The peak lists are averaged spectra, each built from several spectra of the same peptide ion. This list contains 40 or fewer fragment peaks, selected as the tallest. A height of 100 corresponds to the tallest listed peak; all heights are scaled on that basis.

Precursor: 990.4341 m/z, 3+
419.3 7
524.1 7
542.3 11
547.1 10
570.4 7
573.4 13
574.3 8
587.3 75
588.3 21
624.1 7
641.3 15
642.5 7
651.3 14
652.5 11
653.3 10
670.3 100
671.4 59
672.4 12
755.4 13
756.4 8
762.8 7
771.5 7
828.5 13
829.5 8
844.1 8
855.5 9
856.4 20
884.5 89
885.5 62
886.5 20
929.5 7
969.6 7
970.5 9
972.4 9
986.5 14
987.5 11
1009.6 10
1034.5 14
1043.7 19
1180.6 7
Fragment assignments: 670.3 y7; 884.5 b8; 587.3 b5; 885.5 b8 M+1; 588.3 b5 M+1; 856.4 a8; 1043.7 y22²⁺; 986.5 y11; 1034.5 y22-H2O²⁺; 755.4 b7; 828.5 y9; 573.4 y6; 987.5 y11 M+1; 756.4 b7 M+1; 829.5 y9 M+1; 771.5 y8; 929.5 y10; 1180.6 b12; 570.4 b5-NH3; 419.3 y4; 969.6 y11-NH3
Matches:
1) RDLSDPAEPGAAN(+0.98)DDVDDEGTGTPPGSNAK, 90%
Matched intensity: 68%
Cleavages seen: 11 of 29
Order not shown by the fragments: R1-D5, P6-A7, P9-A12, N13-E19, P25-G26, S27-K30

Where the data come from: The sample was taken from Zea mays. Fragment ions were generated by HCD. Fragments were measured at unit resolution, so match them within 0.5 m/z.